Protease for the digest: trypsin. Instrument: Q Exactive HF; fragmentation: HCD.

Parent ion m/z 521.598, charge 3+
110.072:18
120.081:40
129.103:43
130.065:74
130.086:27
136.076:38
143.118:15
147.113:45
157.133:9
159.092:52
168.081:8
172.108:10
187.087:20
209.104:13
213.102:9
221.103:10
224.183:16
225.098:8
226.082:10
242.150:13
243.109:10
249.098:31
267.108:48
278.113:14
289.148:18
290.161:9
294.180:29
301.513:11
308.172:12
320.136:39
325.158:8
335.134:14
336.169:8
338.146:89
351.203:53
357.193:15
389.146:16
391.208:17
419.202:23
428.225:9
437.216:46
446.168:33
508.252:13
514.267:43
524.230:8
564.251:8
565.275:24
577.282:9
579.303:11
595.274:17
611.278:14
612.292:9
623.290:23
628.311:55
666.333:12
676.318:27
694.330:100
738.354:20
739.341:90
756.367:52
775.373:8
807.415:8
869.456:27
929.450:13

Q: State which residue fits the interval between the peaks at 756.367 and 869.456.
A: The step is 113.089; leucine or isoleucine (L/I) has residue mass 113.084 and matches it.

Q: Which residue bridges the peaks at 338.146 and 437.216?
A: The two peaks differ by 99.070; this matches valine (V), residue mass 99.068.

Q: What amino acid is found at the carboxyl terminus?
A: Lysine, i.e. K.

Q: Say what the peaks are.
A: 147.113 = y1, 294.180 = y2, 351.203 = y3, 514.267 = y4, 628.311 = y5, 756.367 = y6, 869.456 = y7, 267.108 = b2, 338.146 = b3, 437.216 = b4, 623.290 = b5, 694.330 = b6, 807.415 = b7, 129.103 = y1-H2O, 130.086 = y1-NH3, 611.278 = y5-NH3, 739.341 = y6-NH3, 249.098 = b2-H2O, 320.136 = b3-H2O, 419.202 = b4-H2O, 676.318 = b6-H2O, 666.333 = a6, 209.104 = HA internal, 242.150 = LQ internal, 243.109 = QN internal, 278.113 = NY internal, 308.172 = HAV internal, 335.134 = NYG internal, 357.193 = AVW internal, 110.072 = immonium H, 120.081 = immonium F, 136.076 = immonium Y, 159.092 = immonium W

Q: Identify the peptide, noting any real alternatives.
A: EHAVWALQNYGFK [99%]

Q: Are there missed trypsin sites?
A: No, none.

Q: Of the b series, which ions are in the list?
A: b2, b3, b4, b5, b6 and b7.